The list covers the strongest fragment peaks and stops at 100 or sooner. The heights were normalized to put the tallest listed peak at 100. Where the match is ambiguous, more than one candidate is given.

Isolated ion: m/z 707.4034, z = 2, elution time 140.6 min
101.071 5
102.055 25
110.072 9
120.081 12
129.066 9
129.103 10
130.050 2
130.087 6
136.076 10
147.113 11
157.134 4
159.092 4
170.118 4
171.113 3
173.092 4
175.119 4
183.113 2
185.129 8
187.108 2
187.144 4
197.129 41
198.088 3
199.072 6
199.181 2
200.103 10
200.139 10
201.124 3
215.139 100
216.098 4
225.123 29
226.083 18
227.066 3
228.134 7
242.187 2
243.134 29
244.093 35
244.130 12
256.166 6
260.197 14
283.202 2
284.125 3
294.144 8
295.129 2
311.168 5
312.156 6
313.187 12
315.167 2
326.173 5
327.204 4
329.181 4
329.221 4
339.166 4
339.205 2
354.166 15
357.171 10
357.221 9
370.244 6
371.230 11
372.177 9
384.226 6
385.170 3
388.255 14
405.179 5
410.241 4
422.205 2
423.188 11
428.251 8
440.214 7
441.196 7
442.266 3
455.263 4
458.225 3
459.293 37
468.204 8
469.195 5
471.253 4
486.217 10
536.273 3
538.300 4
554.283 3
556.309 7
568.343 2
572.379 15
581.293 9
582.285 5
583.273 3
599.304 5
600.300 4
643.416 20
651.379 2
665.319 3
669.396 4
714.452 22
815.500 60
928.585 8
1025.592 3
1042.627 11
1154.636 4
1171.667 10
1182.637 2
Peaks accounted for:
* 147.113 = y1 +K
* 260.197 = y2 +L
* 388.255 = y3 +Q
* 459.293 = y4 +A
* 572.379 = y5 +I
* 643.416 = y6 +A
* 714.452 = y7 +A
* 815.500 = y8 +T
* 928.585 = y9 +I
* 1042.627 = y10 +N
* 1171.667 = y11 +E
* 243.134 = b2 +EI
* 372.177 = b3 +E
* 486.217 = b4 +N
* 599.304 = b5 +I
* 129.103 = y1-H2O
* 130.087 = y1-NH3
* 242.187 = y2-H2O
* 370.244 = y3-H2O
* 371.230 = y3-NH3
* 442.266 = y4-NH3
* 1025.592 = y10-NH3
* 1154.636 = y11-NH3
* 225.123 = b2-H2O
* 354.166 = b3-H2O
* 469.195 = b4-NH3
* 581.293 = b5-H2O
* 102.055 = a1
* 215.139 = a2
* 458.225 = a4
* 157.134 = int. AI-CO
* 173.092 = int. TA
* 185.129 = int. AI
* 200.103 = int. AQ
* 200.139 = int. NI-CO
* 216.098 = int. EN-CO
* 226.083 = int. EN-H2O
* 228.134 = int. NI
* 244.093 = int. EN
* 244.130 = int. TAA
* 256.166 = int. AAI
* 313.187 = int. IAQ
* 327.204 = int. AAIA
* 329.181 = int. NIT
* 384.226 = int. AIAQ
* 101.071 = imm(Q)
Call: EIENITAAIAQLK, near certain
Formula: C62H108N16O21; Theoretical neutral mass: 1412.7875 Da; Mass error: +3.4 ppm; Explained intensity: 69%; Backbone bonds with an ion: 11 of 12; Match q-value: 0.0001; Protein: Valine--tRNA ligase (glp-4, Q9U1Q4); Position in protein: 1035-1047; Precursor neutral mass: 1412.792 Da

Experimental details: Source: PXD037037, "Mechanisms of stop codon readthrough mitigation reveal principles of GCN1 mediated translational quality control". The study's record names Caenorhabditis elegans and Homo sapiens. Proteolysis: trypsin. MS instrument: Q Exactive HF | fragmentation: HCD.